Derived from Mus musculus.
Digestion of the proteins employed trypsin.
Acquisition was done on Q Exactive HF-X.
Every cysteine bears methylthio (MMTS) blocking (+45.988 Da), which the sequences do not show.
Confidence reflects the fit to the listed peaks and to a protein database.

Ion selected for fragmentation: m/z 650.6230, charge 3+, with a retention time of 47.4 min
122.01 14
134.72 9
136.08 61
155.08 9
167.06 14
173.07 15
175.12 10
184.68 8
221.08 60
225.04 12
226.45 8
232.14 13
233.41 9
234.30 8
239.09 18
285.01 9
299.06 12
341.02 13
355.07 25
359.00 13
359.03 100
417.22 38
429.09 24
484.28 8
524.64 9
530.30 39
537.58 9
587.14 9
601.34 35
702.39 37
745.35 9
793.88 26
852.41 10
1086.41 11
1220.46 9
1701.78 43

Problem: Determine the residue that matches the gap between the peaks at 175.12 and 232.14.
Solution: The residue matching the gap of 57.02 is glycine (G), residue mass 57.02.

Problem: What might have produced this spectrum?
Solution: CVDVRPGYCYTALANGR
P(correct): 99%
Close rivals: none

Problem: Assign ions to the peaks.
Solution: 175.12 y1; 232.14 y2; 417.22 y4; 530.30 y5; 601.34 y6; 702.39 y7; 793.88 y14(2+); 1701.78 y15; 122.01 a1; 221.08 a2; 155.08 internal PG; 136.08 imm. Y